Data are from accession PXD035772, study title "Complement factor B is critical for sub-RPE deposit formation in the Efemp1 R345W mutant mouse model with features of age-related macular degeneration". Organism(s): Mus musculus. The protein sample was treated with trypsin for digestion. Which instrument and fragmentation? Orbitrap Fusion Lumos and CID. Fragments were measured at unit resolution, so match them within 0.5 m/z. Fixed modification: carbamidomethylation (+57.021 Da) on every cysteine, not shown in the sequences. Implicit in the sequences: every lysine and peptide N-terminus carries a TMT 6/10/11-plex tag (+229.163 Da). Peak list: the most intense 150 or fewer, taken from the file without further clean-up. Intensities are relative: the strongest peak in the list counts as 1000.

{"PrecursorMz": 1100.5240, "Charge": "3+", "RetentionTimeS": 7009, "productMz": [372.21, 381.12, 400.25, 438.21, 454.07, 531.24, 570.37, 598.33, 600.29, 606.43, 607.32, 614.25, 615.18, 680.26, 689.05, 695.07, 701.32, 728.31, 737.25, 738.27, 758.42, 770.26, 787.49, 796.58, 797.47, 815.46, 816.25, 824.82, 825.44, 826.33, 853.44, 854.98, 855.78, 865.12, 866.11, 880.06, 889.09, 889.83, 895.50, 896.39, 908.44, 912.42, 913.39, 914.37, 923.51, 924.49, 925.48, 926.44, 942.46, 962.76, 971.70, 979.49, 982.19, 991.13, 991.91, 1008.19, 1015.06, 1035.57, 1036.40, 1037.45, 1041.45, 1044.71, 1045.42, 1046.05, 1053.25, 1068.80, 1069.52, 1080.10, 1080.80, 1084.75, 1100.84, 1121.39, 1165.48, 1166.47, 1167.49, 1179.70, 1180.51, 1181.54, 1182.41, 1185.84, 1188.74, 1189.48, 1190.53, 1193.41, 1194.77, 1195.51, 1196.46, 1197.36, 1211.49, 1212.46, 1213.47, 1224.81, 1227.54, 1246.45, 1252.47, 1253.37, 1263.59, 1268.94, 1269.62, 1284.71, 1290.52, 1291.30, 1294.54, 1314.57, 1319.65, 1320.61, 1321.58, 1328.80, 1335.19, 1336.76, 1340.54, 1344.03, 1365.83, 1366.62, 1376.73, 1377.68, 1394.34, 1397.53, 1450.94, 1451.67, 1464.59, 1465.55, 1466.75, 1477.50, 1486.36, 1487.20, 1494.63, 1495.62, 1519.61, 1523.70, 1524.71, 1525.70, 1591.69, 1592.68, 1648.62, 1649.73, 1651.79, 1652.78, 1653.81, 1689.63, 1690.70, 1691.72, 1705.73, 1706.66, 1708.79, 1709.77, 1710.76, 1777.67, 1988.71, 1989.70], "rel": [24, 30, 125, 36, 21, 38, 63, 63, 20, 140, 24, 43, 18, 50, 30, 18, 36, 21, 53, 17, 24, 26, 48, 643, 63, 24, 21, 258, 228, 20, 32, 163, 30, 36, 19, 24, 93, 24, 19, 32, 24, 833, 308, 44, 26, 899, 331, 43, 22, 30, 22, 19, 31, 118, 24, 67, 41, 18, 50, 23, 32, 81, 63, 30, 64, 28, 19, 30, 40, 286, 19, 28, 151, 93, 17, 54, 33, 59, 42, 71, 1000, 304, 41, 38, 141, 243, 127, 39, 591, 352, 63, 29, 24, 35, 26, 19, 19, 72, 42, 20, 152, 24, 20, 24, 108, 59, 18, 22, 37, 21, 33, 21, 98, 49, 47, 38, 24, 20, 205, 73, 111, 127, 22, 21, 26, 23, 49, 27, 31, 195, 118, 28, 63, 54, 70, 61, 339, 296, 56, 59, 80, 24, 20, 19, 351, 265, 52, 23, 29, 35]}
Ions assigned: 372.21 a2+ | 400.25 b2+ | 570.37 b4+ | 606.43 y13++ | 614.25 y6+ | 615.18 y6+ isotope | 701.32 y7+ | 758.42 y8+ | 796.58 y17++ | 815.46 y9+ | 824.82 y18++ | 853.44 b7+ | 854.98 b16++ | 889.09 y19++ | 912.42 y10+ | 913.39 y10+ isotope | 924.49 b8+ | 925.48 b8+ isotope | 991.13 y21++ | 1041.45 y11+ | 1188.74 y25++ | 1194.77 b23++ | 1211.49 y13+ | 1212.46 y13+ isotope | 1319.65 b12+ | 1320.61 b12+ isotope | 1340.54 y14+ | 1365.83 y29++ | 1376.73 b13+ | 1377.68 b13+ isotope | 1397.53 y15+ | 1450.94 y31++ | 1494.63 y16+ | 1495.62 y16+ isotope | 1523.70 b14+ | 1524.71 b14+ isotope | 1591.69 y17+ | 1592.68 y17+ isotope | 1648.62 y18+ | 1649.73 y18+ isotope | 1651.79 b15+ | 1652.78 b15+ isotope | 1708.79 b16+ | 1709.77 b16+ isotope
Rank 1: GLP[+15.9949]GP[+15.9949]P[+15.9949]GAP[+15.9949]GPQGFQGPPGEP[+15.9949]GEPGGSGPMGPR
How sure: toss-up
Not ruled out: GLP[+15.9949]GPP[+15.9949]GAP[+15.9949]GP[+15.9949]QGFQGPPGEP[+15.9949]GEPGGSGPMGPR (long shot)
Precursor neutral mass: 3298.550 Da